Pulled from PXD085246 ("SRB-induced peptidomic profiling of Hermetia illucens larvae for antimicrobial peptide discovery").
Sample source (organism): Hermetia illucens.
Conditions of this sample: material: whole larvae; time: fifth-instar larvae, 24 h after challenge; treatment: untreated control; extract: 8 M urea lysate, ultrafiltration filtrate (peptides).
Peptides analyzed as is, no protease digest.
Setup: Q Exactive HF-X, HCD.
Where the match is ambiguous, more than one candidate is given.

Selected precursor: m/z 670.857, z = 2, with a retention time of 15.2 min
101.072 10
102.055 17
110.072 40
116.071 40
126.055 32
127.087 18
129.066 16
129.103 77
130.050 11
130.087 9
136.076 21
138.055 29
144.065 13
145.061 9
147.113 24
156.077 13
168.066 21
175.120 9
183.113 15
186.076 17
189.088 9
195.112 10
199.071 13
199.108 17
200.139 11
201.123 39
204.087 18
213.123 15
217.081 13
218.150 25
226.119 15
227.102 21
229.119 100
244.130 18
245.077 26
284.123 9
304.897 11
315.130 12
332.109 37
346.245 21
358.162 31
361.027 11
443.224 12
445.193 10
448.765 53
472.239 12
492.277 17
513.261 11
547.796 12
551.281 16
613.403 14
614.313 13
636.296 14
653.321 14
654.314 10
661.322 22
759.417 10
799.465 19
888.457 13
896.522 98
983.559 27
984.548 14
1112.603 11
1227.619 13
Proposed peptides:
* IDESPEGPAVKAK	high, 99%
Modified residues: none; Share of listed intensity explained: 53%; Cleavages seen: 9 of 12; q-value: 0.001; Protein match: C-type lectin domain-containing protein (HERILL_LOCUS11183, A0A7R8UWZ1); Measured neutral mass: 1339.699 Da
Marked peaks: {"102.055": "E immonium", "129.103": "y1-H2O+", "130.087": "y1-NH3+", "147.113": "y1+", "200.139": "y2-H2O+", "201.123": "a2+", "218.150": "y2+", "226.119": "internal-GPA", "229.119": "b2+", "284.123": "internal-PEG", "332.109": "internal-DES", "346.245": "y3+", "358.162": "b3+", "445.193": "b4+", "448.765": "y9++", "492.277": "y10++", "547.796": "y11-H2O++", "551.281": "internal-PEGPAV", "613.403": "y6+", "614.313": "y12++", "799.465": "y8+", "896.522": "y9+", "983.559": "y10+", "1112.603": "y11+", "1227.619": "y12+"}